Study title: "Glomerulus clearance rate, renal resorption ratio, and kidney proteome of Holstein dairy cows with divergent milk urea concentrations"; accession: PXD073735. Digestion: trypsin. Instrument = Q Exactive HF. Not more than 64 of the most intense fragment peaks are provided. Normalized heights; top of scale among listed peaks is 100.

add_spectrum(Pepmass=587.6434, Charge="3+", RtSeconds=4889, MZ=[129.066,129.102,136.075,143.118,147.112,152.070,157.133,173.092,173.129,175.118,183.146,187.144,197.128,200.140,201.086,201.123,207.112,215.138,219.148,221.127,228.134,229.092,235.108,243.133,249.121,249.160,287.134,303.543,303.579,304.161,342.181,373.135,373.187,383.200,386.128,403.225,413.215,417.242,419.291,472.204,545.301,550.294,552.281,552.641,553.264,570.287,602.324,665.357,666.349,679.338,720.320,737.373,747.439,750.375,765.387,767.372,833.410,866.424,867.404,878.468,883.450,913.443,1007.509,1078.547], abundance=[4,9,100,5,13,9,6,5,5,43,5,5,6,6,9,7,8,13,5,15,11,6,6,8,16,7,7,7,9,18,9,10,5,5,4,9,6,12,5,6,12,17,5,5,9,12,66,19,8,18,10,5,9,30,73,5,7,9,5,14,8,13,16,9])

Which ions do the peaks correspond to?
136.08 Y immonium, 173.09 internal AE-CO, 175.12 y1, 200.14 internal NL-CO, 201.09 internal AE, 215.14 a2, 228.13 internal NL, 229.09 internal NN, 243.13 b2, 287.13 y2-NH3, 304.16 y2, 383.20 y6(2+), 413.22 internal NNLA, 417.24 y3, 545.30 y4, 552.28 b5-H2O, 553.26 b5-NH3, 570.29 b5, 602.32 y5, 665.36 b6-H2O, 666.35 b6-NH3, 737.37 b7-NH3, 765.39 y6, 866.42 b8-NH3, 878.47 y7, 883.45 b8, 1007.51 y8, 1078.55 y9

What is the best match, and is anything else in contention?
#1 ELVNNLAEIYGQIER (99%)

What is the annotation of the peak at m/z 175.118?
The ion y1 accounts for m/z 175.118: the last residue (R), charge 1+.

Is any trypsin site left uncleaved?
It has none.